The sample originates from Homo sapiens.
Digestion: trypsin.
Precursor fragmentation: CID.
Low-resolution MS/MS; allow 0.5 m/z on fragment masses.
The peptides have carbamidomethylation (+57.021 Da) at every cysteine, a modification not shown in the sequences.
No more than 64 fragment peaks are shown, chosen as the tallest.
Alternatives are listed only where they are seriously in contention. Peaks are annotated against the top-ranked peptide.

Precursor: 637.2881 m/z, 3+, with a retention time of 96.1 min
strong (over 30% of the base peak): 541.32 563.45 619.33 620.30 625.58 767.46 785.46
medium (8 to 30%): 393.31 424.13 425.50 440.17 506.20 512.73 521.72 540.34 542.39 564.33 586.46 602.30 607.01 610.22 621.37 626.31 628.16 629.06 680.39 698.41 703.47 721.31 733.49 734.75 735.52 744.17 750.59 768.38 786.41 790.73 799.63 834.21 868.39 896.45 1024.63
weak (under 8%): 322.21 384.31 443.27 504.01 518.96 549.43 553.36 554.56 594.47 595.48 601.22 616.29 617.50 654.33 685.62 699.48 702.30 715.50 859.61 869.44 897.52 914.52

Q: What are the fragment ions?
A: 322.21 is y2 | 393.31 is y3 | 540.34 is y4 | 698.41 is y6 | 785.46 is y7 | 914.52 is y8 | 521.72 is y9²⁺ | 595.48 is y10²⁺ | 744.17 is y13²⁺ | 424.13 is b3 | 620.30 is b5 | 721.31 is b6 | 868.39 is b7 | 563.45 is b9²⁺ | 607.01 is b10²⁺ | 680.39 is y6-H2O | 767.46 is y7-H2O | 896.45 is y8-H2O | 586.46 is y10-H2O²⁺ | 602.30 is b5-H2O | 626.31 is b11-H2O²⁺ | 621.37 is b5 13C | 699.48 is y6 13C | 786.41 is y7 13C | 869.44 is b7 13C | 897.52 is y8-H2O 13C

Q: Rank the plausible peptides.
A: FM[+15.9949]EPVTM[+15.9949]QESGTFAFR
Certainty: secure, 99%

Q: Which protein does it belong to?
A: Plexin-B2 (PLXNB2, O15031), residues 709 to 724.

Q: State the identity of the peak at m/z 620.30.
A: mz=620.30; ion=b5; description=the first 5 residues (FMEPV), charge 1+